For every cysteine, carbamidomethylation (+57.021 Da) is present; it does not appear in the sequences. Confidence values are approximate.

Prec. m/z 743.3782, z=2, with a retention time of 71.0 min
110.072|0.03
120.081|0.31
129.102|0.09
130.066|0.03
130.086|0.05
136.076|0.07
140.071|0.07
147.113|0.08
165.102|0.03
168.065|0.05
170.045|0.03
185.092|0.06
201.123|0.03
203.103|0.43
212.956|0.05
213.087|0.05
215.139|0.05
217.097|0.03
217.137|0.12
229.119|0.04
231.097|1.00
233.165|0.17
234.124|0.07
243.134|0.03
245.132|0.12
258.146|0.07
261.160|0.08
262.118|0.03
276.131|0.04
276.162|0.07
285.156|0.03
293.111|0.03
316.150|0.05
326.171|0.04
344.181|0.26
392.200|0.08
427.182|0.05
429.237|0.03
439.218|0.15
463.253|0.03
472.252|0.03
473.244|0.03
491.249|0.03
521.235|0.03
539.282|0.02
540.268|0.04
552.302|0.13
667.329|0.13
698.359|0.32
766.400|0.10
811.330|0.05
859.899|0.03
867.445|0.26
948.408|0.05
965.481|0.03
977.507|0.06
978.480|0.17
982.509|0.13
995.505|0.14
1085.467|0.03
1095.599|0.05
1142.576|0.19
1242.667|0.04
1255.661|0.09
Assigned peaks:
F immonium 120.081
y1-H2O 129.102
y1-NH3 130.086
Y immonium 136.076
y1 147.113
TV internal 201.123
a2 203.103
b2-H2O 213.087
EL-CO internal 215.139
DL internal 229.119
b2 231.097
LF-CO internal 233.165
EL internal 243.134
y2-H2O 258.146
LF internal 261.160
YE internal 293.111
TVD internal 316.150
b3-H2O 326.171
b3 344.181
TVDL internal 429.237
y3 439.218
a4 463.253
b4-H2O 473.244
b4 491.249
y4 552.302
y5 667.329
y6 766.400
y7 867.445
y8-NH3 978.480
y8 995.505
y9 1142.576
y10 1255.661
Best hit: TELFQTVDLYEK
Reliability: almost certain
Modifications: none | Chemical formula: C68H104N14O23 | Calculated mass: 1484.7399 Da | Precursor mass error: +1.3 ppm | Explained intensity: 70% | Bond coverage: 9 of 11 | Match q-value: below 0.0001 | Neutral mass: 1484.742 Da
Another precursor seems to contribute: MIFINGIPGANPSR/2 at m/z 743.90, with b2 245.132, b3 392.200, y7 698.359, y10 982.509, y12 1242.667

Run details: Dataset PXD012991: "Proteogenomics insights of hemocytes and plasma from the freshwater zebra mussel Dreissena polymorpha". Sample: Dreissena polymorpha. Enzyme used for proteolysis: trypsin. The spectra were recorded on Q Exactive.